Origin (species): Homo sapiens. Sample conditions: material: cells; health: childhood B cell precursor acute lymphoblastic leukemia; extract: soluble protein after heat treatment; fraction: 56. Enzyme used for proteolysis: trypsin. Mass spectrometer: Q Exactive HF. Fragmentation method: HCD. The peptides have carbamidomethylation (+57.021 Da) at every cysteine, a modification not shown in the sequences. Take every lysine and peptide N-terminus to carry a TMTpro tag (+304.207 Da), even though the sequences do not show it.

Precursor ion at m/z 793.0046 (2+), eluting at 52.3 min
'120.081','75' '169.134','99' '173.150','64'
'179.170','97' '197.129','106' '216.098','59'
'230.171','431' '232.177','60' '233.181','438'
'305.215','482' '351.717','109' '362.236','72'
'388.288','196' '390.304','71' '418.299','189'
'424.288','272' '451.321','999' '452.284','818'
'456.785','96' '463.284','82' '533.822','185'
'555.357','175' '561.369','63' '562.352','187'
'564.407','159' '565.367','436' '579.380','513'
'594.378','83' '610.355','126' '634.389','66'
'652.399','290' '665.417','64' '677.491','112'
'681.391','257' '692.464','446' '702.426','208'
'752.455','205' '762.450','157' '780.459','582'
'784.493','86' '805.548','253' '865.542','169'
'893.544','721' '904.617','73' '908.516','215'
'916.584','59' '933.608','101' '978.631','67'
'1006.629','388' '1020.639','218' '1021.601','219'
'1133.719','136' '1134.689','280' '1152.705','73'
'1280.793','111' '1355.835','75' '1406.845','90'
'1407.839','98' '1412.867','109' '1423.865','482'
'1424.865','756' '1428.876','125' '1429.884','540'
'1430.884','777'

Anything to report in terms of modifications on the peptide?
No, none.

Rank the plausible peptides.
FLSQLIQK
Match probability: 99%

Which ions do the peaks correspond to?
451.321 is y1; 579.380 is y2; 692.464 is y3; 805.548 is y4; 933.608 is y5; 1020.639 is y6; 1133.719 is y7; 452.284 is b1; 565.367 is b2; 652.399 is b3; 780.459 is b4; 893.544 is b5; 1006.629 is b6; 1134.689 is b7; 561.369 is y2-H2O; 562.352 is y2-NH3; 916.584 is y5-NH3; 634.389 is b3-H2O; 762.450 is b4-H2O; 424.288 is a1; 978.631 is a6; 784.493 is p-NH3 2+; 216.098 is int. SQ; 120.081 is Imm-F; 305.215 is cleaved tag

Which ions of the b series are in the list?
b1, b2, b3, b4, b5, b6 and b7.

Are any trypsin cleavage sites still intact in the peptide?
Zero.

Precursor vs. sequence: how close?
That is an error of +3.2 ppm, since the calculated m/z is 793.0021.